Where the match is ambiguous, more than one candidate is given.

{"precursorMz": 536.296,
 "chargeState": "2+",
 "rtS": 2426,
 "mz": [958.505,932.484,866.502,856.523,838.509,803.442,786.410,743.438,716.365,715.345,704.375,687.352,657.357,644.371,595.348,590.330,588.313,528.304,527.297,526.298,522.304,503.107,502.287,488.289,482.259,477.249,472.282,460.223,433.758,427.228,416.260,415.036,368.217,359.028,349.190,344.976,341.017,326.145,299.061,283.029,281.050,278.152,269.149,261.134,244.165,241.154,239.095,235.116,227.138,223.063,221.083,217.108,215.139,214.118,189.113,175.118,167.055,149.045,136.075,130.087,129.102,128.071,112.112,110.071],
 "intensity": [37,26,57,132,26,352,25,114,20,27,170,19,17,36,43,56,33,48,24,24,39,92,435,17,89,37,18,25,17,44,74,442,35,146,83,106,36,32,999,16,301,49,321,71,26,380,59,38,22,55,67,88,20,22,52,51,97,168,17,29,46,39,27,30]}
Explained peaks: a2 = 241.154 | y7 = 803.442 | b2 = 269.149 | y6 = 704.375 | b4 = 482.259 | y3 = 349.190 | y5 = 590.330 | y2 = 278.152 | y1-H2O = 129.102 | internal NLQA = 427.228 | b5 = 595.348 | y4 = 477.249 | b3 = 368.217 | y1-NH3 = 130.087 | a1 = 112.112 | y8 = 932.484 | y7-NH3 = 786.410 | y4-NH3 = 460.223 | y6-NH3 = 687.352
Assignment: [+26.0157]-LEVNLQAMK
P(correct): 85%
Alternative assignments: none close
Modifications: an acetaldehyde adduct on the N-terminus
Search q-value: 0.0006
Source protein: Myosin-9 (Myh9, Q8VDD5)
Residues: 1558-1566

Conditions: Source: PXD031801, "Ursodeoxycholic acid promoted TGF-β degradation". Taxonomy: Mus musculus. Cleavage enzyme: trypsin. The spectra come from Orbitrap Fusion Lumos, and fragmentation was by HCD.